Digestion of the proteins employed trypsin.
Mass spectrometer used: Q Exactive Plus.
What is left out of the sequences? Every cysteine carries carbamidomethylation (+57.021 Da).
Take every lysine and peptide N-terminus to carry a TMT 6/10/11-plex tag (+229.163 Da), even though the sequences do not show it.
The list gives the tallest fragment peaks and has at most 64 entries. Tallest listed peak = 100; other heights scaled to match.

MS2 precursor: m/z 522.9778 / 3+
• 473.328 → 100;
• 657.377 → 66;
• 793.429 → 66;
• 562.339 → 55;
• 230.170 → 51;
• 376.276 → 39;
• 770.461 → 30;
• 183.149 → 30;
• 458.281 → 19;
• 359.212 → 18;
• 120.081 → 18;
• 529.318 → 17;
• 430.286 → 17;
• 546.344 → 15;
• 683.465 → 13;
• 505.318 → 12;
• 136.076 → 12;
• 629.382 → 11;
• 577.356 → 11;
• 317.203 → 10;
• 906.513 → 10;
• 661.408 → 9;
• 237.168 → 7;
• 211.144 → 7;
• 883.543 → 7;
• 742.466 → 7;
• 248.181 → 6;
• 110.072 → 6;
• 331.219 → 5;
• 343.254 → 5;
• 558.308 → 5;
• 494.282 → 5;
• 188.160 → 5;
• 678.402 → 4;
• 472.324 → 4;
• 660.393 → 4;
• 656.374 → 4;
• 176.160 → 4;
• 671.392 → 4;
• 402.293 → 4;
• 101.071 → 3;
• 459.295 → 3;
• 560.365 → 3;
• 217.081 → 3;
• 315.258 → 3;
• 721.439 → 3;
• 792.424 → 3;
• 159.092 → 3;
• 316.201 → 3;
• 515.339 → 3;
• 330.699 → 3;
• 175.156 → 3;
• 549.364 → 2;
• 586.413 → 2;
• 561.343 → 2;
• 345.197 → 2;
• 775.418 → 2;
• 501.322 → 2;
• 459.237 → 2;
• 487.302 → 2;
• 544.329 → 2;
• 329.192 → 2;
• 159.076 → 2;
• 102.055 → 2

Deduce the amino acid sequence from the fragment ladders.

With a charge of 3+, the precursor at m/z 522.9778 amounts to 1565.912 Da as a neutral molecule.

y series from the C-terminal end, starting value H2O + H+ (19.018):
y1 376.276: +357.258 = K(+229.16)
y2 505.318: +129.042 = E
y3 562.339: +57.021 = G
y4 661.408: +99.069 = V
Step from the last y ion to MH+: 905.51 = a stretch of undetermined residues

b series, read from the N-terminus, beginning at a proton (1.007):
b1 317.203: +316.196 = S with the terminal +229.16
b2 430.286: +113.083 = L/I
b3 577.356: +147.070 = F
b4 678.402: +101.046 = T
b5 793.429: +115.027 = D
b6 906.513: +113.084 = L/I

Result: SLFTDLVGEK, 1565.907 Da (calculated). Note that the steps do not separate L from I.

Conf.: 0.99
Fragment ions:
y1 376.276
y2 505.318
y3 562.339
y4 661.408
b1 317.203
b2 430.286
b3 577.356
b4 678.402
b5 793.429
b6 906.513
y3-H2O 544.329
b4-H2O 660.393
b5-H2O 775.418
a2 402.293
a3 549.364
Imm-E 102.055
Imm-F 120.081
tag ion 230.170
Apparently also in the isolation window: IDAQLLPIPK, charge 3, m/z 522.67; its peaks: b2 458.281, y2 473.328, b3 529.318, y3 586.413, b4 657.377, y4 683.465, b5 770.461, b6 883.543